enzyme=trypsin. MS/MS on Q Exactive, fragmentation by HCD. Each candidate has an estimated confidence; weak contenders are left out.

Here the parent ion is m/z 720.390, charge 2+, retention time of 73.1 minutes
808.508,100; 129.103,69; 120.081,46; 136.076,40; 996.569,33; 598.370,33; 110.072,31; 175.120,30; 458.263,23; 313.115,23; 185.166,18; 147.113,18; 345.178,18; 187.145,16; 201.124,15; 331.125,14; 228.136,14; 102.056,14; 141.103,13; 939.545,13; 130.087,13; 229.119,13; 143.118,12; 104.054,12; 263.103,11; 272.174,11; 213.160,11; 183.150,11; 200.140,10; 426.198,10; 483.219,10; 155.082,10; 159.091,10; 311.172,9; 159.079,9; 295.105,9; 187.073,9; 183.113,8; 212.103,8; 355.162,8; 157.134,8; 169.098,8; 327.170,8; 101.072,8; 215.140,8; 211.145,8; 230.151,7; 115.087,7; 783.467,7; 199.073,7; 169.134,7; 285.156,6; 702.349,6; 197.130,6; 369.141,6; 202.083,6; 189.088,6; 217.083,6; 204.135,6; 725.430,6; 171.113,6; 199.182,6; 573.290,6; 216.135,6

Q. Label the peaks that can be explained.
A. 175.120 y1, 598.370 y6, 808.508 y8, 939.545 y9, 996.569 y10, 217.083 b2, 331.125 b3, 199.073 b2-H2O, 313.115 b3-H2O, 426.198 b4-H2O, 483.219 b5-H2O, 102.056 a1, 189.088 a2, 212.103 PGG internal, 285.156 NLG internal, 311.172 PGGV internal, 104.054 immonium M

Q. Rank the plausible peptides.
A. ESNLGMPIPGGVIR (0.99)

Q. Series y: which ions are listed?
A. y1, y6, y8, y9 and y10.

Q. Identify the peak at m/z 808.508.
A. m/z 808.508 is identified as y8, representing the last 8 residues (PIPGGVIR), charge 1+.